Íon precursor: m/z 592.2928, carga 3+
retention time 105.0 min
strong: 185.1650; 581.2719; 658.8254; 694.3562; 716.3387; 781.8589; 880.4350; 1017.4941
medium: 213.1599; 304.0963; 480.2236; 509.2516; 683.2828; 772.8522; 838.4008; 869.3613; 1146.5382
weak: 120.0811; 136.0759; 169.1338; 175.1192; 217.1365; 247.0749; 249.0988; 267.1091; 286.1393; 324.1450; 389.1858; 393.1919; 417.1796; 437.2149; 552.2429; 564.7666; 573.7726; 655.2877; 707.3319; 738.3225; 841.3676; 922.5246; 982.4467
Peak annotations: 175.12 y1, 393.19 y3, 480.22 y4, 581.27 y5, 694.36 y6, 880.44 y7, 1017.49 y8, 509.25 y8^2+, 1146.54 y9, 573.77 y9^2+, 658.83 y11^2+, 716.34 y12^2+, 781.86 y13^2+, 838.40 y14^2+, 213.16 b2, 564.77 y9-H2O^2+, 707.33 y12-H2O^2+, 772.85 y13-H2O^2+, 185.17 a2, 247.07 internal-MD, 249.10 internal-EH-H2O, 267.11 internal-EH, 286.14 internal-DGL, 304.10 internal-MDG, 324.15 internal-HW, 417.18 internal-IMDG, 437.21 internal-GLEH
Best hit: VIMDGLEHWLTSMSR
Probability correct: 99%
Formula: C77H123N21O23S2; Share of listed intensity explained: 88%; Cleavages seen: 12 of 14; Precursor neutral mass: 1773.857 Da

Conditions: Organism(s): Moorella thermoacetica ATCC 39073. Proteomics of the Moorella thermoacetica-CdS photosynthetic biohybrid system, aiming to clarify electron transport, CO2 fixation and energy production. Sample conditions: strain: ATCC 39073. The protease used was trypsin. Spectra from Orbitrap Fusion Lumos, fragmentation method HCD.